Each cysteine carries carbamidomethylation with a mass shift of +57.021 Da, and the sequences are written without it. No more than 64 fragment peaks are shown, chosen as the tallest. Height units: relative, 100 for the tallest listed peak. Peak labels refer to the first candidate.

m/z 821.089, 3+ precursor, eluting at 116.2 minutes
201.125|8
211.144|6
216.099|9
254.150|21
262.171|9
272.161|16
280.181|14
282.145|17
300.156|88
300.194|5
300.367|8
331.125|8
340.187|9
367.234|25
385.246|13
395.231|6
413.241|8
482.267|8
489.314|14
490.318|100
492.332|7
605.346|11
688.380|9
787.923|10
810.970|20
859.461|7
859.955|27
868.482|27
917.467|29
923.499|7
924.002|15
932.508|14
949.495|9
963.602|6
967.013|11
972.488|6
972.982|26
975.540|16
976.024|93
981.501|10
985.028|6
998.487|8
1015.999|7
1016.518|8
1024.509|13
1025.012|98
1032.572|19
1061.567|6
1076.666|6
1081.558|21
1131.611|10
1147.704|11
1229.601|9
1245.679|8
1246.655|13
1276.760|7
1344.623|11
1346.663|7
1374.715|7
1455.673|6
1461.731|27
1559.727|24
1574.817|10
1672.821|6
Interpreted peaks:
int. IS 201.13
int. PL 211.14
int. SQ 216.10
y2-H2O 262.17
a3 272.16
y2 280.18
b3-H2O 282.15
b3 300.16
int. SQD 331.13
int. PLE 340.19
a4 385.25
b4-H2O 395.23
b4 413.24
b5-H2O 482.27
y4 490.32
y5 605.35
y6-H3PO4 688.38
y13^2 787.92
y15-H3PO4^2 810.97
y15^2 859.96
y16-H3PO4^2 868.48
y16^2 917.47
y17-H3PO4^2 932.51
y17-H2O^2 972.49
y17-NH3^2 972.98
y18-H3PO4^2 976.02
y17^2 981.50
y18-H2O^2 1016.00
y18^2 1025.01
y19-H3PO4^2 1032.57
y8 1061.57
y9-H3PO4 1076.67
y19^2 1081.56
y10-H3PO4 1147.70
y10 1245.68
y11-H3PO4 1276.76
Proposed sequence: EGLISQDGSSLEALLR[Label:13C(6)]T[Phospho]DPLEK[Label:2H(4)] (0.99)
Modified residues: a heavy SILAC label on R16, phosphorylation on T17 and a SILAC label on K22
Formula: C95[13C]6H168[2H]4N27O41P
Monoisotopic mass: 2460.2394 Da
Share of listed intensity explained: 71%
Bond coverage: 11 of 21
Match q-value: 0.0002
Protein match: Zinc finger protein ubi-d4 (DPF2, Q92785)

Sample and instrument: The sample was sourced from Homo sapiens. Sample conditions: strain: Jurkat (CD22BBz CAR clone) co-incubated with NALM6; material: cells; time: 15 min co-incubation; extract: phosphopeptides (TiO2 and Fe-NTA enrichment); fraction: high pH fraction 11. Digest: trypsin. Mass spectrometer Q Exactive HF-X, fragmentation HCD.